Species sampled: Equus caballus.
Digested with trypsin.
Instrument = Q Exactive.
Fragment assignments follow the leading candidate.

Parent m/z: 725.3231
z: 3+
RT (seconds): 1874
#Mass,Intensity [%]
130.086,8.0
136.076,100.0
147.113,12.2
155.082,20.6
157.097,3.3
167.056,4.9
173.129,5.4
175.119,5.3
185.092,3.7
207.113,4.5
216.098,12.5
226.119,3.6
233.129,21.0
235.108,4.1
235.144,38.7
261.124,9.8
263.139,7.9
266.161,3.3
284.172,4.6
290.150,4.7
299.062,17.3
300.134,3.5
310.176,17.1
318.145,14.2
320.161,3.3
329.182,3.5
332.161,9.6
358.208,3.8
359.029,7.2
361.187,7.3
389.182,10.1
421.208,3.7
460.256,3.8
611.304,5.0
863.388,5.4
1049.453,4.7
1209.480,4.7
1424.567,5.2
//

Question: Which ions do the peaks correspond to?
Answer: 147.11 y1 +K | 310.18 y2 +Y | 611.30 y5 +TAE | 863.39 y7 +HD | 1049.45 y9 +GE | 1209.48 y10 +C(+57.02) | 1424.57 y12 +TN | 263.14 b2 +VY | 320.16 b3 +G | 130.09 y1-17 | 421.21 y3-18 | 235.14 a2 | 155.08 int(GP) | 207.11 int(YA-28) | 216.10 int(TN) | 233.13 int(PY-28) | 235.11 int(YA) | 261.12 int(PY) | 318.15 int(YGP) | 332.16 int(PYA) | 389.18 int(GPYA) | 136.08 immonium Y

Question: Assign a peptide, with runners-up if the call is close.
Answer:
1. VYGPYAVTNC(+57.02)GEHDTAEYK: 0.99

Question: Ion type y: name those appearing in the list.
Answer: y1, y2, y5, y7, y9, y10 and y12.

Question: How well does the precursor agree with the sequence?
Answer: Since the calculated m/z is 725.3214, the error works out to +2.4 ppm.

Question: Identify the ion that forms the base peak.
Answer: It is immonium Y at m/z 136.076: the immonium ion of tyrosine.